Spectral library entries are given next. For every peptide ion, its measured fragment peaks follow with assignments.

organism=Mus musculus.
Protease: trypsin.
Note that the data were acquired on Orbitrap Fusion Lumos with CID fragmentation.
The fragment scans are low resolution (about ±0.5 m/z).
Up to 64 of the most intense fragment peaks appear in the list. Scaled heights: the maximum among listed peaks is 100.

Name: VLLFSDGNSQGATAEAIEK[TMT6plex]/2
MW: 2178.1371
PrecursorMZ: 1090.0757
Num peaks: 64
376.3 19 y(1)
505.3 37 y(2)
618.4 23 y(3)
689.5 36 y(4)
818.5 39 y(5)
846.4 10 b(8)
854.1 11 y(15)²⁺
889.5 41 y(6)
890.4 7 y(6) M+1
892.6 12
915.4 7 b(9)-H2O
918.6 12 y(16)-H2O²⁺
927.5 29 y(16)²⁺
933.5 10 b(9)
974.9 10
984.1 28 y(17)²⁺
990.6 71 y(7)
991.6 12 y(7) M+1
1000.7 14
1026.5 7
1043.5 14 b(10)-H2O
1044.5 14 b(10)-NH3
1061.6 34 y(8) or b(10)
1062.5 10
1063.4 9
1065.7 8
1072.3 17
1100.6 7
1118.6 100 y(9)
1119.6 16 y(9) M+1
1171.5 14 b(12)-H2O
1172.5 11
1188.7 10
1189.6 18 b(12)
1211.5 10
1229.6 10 y(10)-NH3
1232.2 9
1246.7 33 y(10)
1247.7 8 y(10) M+1
1272.4 9
1273.6 7
1290.6 8 b(13)
1333.7 43 y(11)
1334.7 11 y(11) M+1
1343.6 9 b(14)-H2O
1344.6 8
1359.0 9
1361.6 10 b(14)
1401.6 15
1447.7 11 y(12)
1472.7 7 b(15)-H2O
1490.6 16 b(15)
1504.7 29 y(13)
1505.8 9 y(13) M+1
1544.7 7 b(16)-NH3
1561.7 11 b(16)
1619.8 20 y(14)
1620.8 7 y(14) M+1
1656.8 9 b(17)-H2O
1657.8 9
1674.8 16 b(17)
1675.8 7 b(17) M+1
1706.8 20 y(15)
1803.8 12 b(18)
Reliability: 99%

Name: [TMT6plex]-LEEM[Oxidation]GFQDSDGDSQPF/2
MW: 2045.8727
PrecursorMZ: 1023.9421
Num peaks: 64
472.3 2
601.4 2 b(3)
705.2 3
748.3 5 b(4)
765.2 2
776.4 2
785.4 3
810.8 1
819.9 2
828.6 5
833.2 2
837.5 2
852.3 3 y(8)
875.0 2
883.9 10
892.9 4
923.3 2
932.2 2
941.4 3
949.5 2
950.6 1
952.5 10 b(6)
958.6 2
962.8 1
967.4 4 y(9)
968.4 2 y(9) M+1
969.3 2
970.4 2
975.1 1
976.3 2
979.7 2
980.9 2
984.1 4
986.0 2
986.9 2
991.8 2
992.7 1
993.6 2
994.3 2
996.9 4
1002.0 2
1002.9 1
1005.9 8
1006.5 3
1080.6 13 b(7)
1081.6 1 b(7) M+1
1095.4 4 y(10)
1098.3 1
1120.1 2
1195.6 10 b(8)
1282.6 7 b(9)
1283.5 2 b(9) M+1
1299.3 1
1397.6 7 b(10)
1415.6 2
1454.6 2 b(11)
1569.7 4 b(12)
1570.8 2 b(12) M+1
1656.7 6 b(13)
1766.7 7 b(14)-H2O
1767.8 2
1784.8 100 b(14)
1785.8 21 b(14) M+1
1872.6 2
Reliability: 99%

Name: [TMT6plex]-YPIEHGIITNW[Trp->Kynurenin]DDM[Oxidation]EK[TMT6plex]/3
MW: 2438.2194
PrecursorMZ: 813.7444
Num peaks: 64
376.2 6 y(1)
442.3 18
470.8 24
513.4 7
527.2 20
527.8 8
562.9 5
576.9 28 b(8)²⁺
603.4 4 b(3)
618.2 8
627.4 6 b(9)²⁺
636.0 5
684.6 10 b(10)²⁺
705.8 4
732.4 11 b(4)
749.7 6
752.4 5
760.2 6
761.5 5
765.4 5
767.4 7 y(4)
768.4 9
769.4 5
770.5 6
772.8 5
776.6 4
777.6 9
779.6 14 b(11)²⁺
780.7 7
781.7 100
782.8 11
786.7 31
787.5 6
788.6 5
792.5 72
794.7 5
795.6 5
797.4 4
798.2 5
803.2 5
804.6 9
825.4 9
826.4 5
837.1 9 b(12)²⁺
854.4 5 y(12)²⁺
868.6 9
882.4 6 y(5)
883.3 7
894.5 9 b(13)²⁺
968.2 5 b(14)²⁺
976.2 4
1009.3 4
1017.4 5
1032.6 6 b(15)²⁺
1080.5 5
1141.2 7
1164.8 4
1165.7 5
1186.5 8 y(7)
1287.5 14 y(8)
1288.4 8 y(8) M+1
1386.6 6
1387.6 5
1556.7 4
Reliability: 90%